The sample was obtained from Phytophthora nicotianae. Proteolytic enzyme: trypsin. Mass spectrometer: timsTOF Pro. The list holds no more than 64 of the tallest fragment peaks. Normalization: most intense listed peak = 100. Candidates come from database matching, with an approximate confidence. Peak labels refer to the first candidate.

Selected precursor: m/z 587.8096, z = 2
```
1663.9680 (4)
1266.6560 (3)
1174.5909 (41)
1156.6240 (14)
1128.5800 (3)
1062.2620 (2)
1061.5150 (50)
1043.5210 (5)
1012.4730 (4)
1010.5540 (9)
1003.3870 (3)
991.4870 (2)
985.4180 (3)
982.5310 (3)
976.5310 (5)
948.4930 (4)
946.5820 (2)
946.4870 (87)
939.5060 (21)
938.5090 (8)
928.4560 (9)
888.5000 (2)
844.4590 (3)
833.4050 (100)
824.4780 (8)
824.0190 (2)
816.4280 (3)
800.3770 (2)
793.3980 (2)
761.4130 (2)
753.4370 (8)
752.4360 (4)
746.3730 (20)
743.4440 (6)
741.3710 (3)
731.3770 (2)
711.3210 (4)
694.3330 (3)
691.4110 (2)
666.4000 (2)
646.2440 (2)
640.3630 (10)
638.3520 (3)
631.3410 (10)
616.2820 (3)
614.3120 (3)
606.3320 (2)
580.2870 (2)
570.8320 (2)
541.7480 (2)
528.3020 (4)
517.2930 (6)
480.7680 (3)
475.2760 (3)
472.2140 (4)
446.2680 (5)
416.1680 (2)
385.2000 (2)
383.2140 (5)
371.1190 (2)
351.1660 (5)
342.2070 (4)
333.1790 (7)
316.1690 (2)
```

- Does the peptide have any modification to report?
  Negative.

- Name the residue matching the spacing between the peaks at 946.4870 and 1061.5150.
  Delta = 115.0280; match: aspartate (D) (residue mass 115.0269).

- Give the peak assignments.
  y3 +GEK: 333.18
y4 +L: 446.27
y5 +A: 517.29
y6 +N: 631.34
y6 2+: 316.17
y7 +D: 746.37
y8 +S: 833.41
y9 +L: 946.49
y10 +D: 1061.52
b3 +IDL: 342.21
y6-NH3: 614.31
y10-H2O: 1043.52
b7-H2O: 711.32

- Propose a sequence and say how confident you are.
  IDLSDNALGEK
Reliability: probable, 90%

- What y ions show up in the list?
  y3, y4, y5, y6, y7, y8, y9 and y10.